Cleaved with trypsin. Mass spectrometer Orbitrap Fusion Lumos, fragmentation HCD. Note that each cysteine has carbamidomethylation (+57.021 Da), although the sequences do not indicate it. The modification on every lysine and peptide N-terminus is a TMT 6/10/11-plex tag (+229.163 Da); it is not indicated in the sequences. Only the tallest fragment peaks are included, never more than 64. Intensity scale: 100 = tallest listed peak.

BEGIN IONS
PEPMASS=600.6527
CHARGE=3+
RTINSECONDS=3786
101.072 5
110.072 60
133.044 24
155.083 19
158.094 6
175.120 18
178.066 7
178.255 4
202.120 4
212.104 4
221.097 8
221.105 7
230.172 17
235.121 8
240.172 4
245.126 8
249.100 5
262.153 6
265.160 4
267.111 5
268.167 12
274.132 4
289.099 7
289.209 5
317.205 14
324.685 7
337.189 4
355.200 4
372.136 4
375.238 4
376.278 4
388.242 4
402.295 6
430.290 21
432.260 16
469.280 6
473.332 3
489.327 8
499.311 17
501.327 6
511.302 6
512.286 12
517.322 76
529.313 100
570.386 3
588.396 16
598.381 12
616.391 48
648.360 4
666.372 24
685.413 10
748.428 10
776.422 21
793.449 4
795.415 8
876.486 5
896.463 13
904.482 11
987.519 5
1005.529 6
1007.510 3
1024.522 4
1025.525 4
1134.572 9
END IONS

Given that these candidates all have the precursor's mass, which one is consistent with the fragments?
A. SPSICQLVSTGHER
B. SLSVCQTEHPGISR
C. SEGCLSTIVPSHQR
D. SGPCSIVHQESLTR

The answer is SLSVCQTEHPGISR, option B. Ion matches (b and y): 2 for A, 18 for B, 2 for C and 2 for D.

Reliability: very strong
Marked peaks:
mz,ion
529.31,y5
517.32,b3
110.07,imm H
616.39,b4
133.04,imm C(cam)
666.37,y6
430.29,b2
776.42,b5
155.08,PG internal
175.12,y1
499.31,b3-H2O
230.17,intact tag
588.40,a4
432.26,y4
317.21,b1
896.46,y8
598.38,b4-H2O
268.17,PGI internal
512.29,y5-NH3
904.48,b6
748.43,a5
1134.57,b8
795.42,y7
235.12,HP internal
489.33,a3
245.13,y2-NH3
289.10,CQ internal
324.69,y6-H2O++
158.09,y1-NH3
262.15,y2
1005.53,b7
402.30,a2
511.30,y5-H2O
101.07,imm Q
267.11,EH internal
987.52,b7-H2O
249.10,EH-H2O internal
876.49,a6
289.21,a1
355.20,PGIS internal
1025.53,y9 isotope
1024.52,y9
265.16,y5++
648.36,y6-H2O
375.24,y3